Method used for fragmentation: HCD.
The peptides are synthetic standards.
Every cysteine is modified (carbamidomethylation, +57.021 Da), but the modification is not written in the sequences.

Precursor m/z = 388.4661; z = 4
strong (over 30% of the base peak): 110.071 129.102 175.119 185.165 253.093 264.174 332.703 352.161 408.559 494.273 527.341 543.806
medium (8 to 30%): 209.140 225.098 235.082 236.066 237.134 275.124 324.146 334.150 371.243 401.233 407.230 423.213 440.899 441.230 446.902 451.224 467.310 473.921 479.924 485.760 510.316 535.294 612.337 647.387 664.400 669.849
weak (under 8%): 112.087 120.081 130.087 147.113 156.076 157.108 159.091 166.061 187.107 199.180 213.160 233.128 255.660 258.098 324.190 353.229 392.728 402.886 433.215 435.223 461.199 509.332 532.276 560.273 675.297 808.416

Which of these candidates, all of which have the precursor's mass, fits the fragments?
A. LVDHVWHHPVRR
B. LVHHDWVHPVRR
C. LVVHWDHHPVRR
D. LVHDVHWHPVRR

A, sequence LVDHVWHHPVRR. Matching b and y ions: 15 for A, 9 for B, 10 for C and 12 for D.

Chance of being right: 99%
What each peak is: Imm-H (110.071), Imm-R-NH3 (112.087), y(1)-H2O (157.108), Imm-W (159.091), y(1) (175.119), a(2) (185.165), int. HV-CO (209.140), b(2) (213.160), int. DH-CO (225.098), b(4)++ (233.128), int. HV (237.134), int. DH (253.093), y(4)-NH3++ (255.660), y(4)++ (264.174), int. HH (275.124), int. WH (324.146), y(5)-NH3++ (324.190), y(5)++ (332.703), int. VDH (352.161), int. PVR (353.229), y(6)++ (401.233), y(9)+++ (408.559), int. HVW (423.213), b(7)-H2O++ (435.223), y(10)+++ (446.902), y(11)+++ (479.924), y(7)-NH3++ (485.760), y(7)++ (494.273), y(4)-H2O (509.332), y(4)-NH3 (510.316), y(4) (527.341), y(8)-NH3++ (535.294), y(8)++ (543.806), int. HVWH (560.273), y(9)++ (612.337), y(5) (664.400), y(10)++ (669.849)